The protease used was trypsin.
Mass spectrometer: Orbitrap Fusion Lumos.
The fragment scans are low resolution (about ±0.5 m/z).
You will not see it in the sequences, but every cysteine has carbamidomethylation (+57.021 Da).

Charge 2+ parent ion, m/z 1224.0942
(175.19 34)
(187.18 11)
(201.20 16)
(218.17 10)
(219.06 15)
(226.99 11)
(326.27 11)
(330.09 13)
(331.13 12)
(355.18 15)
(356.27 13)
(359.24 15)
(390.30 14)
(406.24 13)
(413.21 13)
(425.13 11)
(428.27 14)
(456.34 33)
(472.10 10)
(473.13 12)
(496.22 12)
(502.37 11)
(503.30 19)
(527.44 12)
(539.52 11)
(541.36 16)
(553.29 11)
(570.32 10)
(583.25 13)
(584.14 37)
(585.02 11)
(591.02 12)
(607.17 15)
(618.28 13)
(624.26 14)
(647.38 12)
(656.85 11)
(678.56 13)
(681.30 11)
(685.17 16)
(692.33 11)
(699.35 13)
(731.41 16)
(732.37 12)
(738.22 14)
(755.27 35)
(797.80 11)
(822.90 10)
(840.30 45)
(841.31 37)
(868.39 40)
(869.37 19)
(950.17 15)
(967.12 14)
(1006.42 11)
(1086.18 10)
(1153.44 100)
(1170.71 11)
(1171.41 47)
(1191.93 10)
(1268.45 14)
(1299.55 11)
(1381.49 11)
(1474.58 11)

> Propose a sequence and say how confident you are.
AM(+15.99)YQNMLVVIDPNQDDQPALR, very strong, 98%

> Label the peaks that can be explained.
1153.44 is y10, 840.30 is a7, 868.39 is b7, 755.27 is b6, 175.19 is y1, 456.34 is y4, 869.37 is b7 isotope, 607.17 is b5-NH3, 359.24 is y3, 219.06 is b2, 738.22 is b6-NH3, 624.26 is b5, 1268.45 is y11, 699.35 is y6

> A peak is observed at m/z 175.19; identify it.
m/z 175.19, ion y1, the last residue (R), charge 1+.

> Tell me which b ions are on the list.
b2, b5, b6 and b7.

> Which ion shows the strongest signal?
The signal at m/z 1153.44 is annotated y10: the last 10 residues (PNQDDQPALR), charge 1+.

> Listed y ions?
y1, y3, y4, y6, y10 and y11.